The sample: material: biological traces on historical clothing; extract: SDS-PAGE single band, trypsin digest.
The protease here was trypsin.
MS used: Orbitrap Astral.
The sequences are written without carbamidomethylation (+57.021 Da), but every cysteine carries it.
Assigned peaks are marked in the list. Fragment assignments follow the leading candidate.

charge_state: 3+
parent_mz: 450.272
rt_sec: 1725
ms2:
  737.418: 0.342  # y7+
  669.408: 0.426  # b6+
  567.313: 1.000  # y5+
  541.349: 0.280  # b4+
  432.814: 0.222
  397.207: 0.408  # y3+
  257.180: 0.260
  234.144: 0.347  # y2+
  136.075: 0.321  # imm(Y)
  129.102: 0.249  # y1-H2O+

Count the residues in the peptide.
The peptide is 12 residues long.

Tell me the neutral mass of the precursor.
1347.794 Da, where the mass equals 3 times (m/z − 1.00728).

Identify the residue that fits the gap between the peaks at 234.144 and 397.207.
It works out to 163.063, which fits tyrosine (Y) (residue mass 163.063).

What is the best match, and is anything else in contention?
KIWLAGLGIYSK
How sure: high
Other possibilities: nothing close

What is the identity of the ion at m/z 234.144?
The ion at m/z 234.144 is y2+, corresponding to the last 2 residues (SK), charge 1+.

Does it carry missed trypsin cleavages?
1 altogether: after K1.

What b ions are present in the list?
b4 and b6.

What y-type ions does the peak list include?
y2, y3, y5 and y7.